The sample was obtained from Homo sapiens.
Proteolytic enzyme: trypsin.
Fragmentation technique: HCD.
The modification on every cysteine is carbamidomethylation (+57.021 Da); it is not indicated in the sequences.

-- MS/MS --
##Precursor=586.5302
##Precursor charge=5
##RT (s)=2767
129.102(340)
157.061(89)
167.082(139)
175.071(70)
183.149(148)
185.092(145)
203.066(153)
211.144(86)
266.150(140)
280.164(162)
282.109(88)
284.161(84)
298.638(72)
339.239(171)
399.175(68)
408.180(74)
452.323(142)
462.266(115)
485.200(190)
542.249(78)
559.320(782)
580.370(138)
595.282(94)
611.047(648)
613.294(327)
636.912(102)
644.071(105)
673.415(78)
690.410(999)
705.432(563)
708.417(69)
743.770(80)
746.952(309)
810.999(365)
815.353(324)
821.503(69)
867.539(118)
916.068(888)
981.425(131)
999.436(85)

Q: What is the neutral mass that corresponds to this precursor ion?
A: Evaluating 5 × (m/z − 1.00728) gives 2927.615 Da.

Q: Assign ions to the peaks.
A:
| m/z | ion |
|---|---|
| 167.082 | internal PS-H2O |
| 175.071 | a2 |
| 183.149 | internal PL-CO |
| 185.092 | internal PS |
| 203.066 | b2 |
| 211.144 | internal PL |
| 266.150 | internal PSV-H2O |
| 280.164 | y5^2 |
| 284.161 | internal PSV |
| 298.638 | b6-NH3^2 |
| 339.239 | internal PLK |
| 399.175 | b8-H2O^2 |
| 408.180 | b8^2 |
| 452.323 | internal PLKI |
| 462.266 | y4 |
| 485.200 | internal PNASD |
| 559.320 | y5 |
| 595.282 | b6-H2O |
| 611.047 | y16^3 |
| 613.294 | b6 |
| 644.071 | y17^3 |
| 690.410 | y12^2 |
| 705.432 | y19^3 |
| 708.417 | internal PLQRNV |
| 743.770 | y20^3 |
| 746.952 | y13^2 |
| 810.999 | y14^2 |
| 815.353 | b8 |
| 867.539 | y15^2 |
| 916.068 | y16^2 |
| 981.425 | b10-H2O |
| 999.436 | b10 |

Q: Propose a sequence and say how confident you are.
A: SDKPNASDPSVPLKIPLQRNVIPSVTR
Probability correct: 99%

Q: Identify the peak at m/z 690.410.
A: Peak m/z 690.410 -> y12^2: the last 12 residues (PLQRNVIPSVTR), charge 2+.

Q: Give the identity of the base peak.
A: The peak at m/z 690.410 is y12^2: the last 12 residues (PLQRNVIPSVTR), charge 2+.